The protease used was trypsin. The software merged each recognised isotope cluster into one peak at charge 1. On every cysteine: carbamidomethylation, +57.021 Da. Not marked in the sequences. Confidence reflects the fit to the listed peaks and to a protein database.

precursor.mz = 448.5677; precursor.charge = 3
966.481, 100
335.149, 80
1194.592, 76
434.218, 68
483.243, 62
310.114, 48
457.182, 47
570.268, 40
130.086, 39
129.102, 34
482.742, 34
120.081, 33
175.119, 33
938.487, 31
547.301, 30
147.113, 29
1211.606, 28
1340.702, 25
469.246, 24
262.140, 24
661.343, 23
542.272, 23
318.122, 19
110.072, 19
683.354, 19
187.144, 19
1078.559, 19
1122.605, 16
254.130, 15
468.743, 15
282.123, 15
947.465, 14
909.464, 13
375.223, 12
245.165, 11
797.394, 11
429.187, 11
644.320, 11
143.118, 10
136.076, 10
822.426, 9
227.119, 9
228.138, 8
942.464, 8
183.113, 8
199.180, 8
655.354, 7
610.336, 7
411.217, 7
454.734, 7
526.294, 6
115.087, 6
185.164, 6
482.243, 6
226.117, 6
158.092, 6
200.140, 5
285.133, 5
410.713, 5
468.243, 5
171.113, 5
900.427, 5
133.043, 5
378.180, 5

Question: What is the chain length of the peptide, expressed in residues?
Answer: Peptide length = 11 residues.

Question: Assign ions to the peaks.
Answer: 175.119 = y1 +R, 335.149 = y2 +C, 434.218 = y3 +V, 547.301 = y4 +L, 661.343 = y5 +N, 310.114 = b3 +DGH, 457.182 = b4 +F, 570.268 = b5 +I, 683.354 = b6 +L, 797.394 = b7 +N, 158.092 = y1-17, 318.122 = y2-17, 644.320 = y5-17, 282.123 = a3, 429.187 = a4, 542.272 = a5, 655.354 = a6, 110.072 = imm H, 120.081 = imm F, 133.043 = imm C(cam)

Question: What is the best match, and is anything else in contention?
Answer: DGHFILNLVCR
Estimated confidence: 99%

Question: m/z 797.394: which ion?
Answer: Assignment for m/z 797.394: b7, i.e. the first 7 residues (DGHFILN), charge 1+.

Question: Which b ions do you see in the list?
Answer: b3, b4, b5, b6 and b7.

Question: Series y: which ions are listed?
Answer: y1, y2, y3, y4 and y5.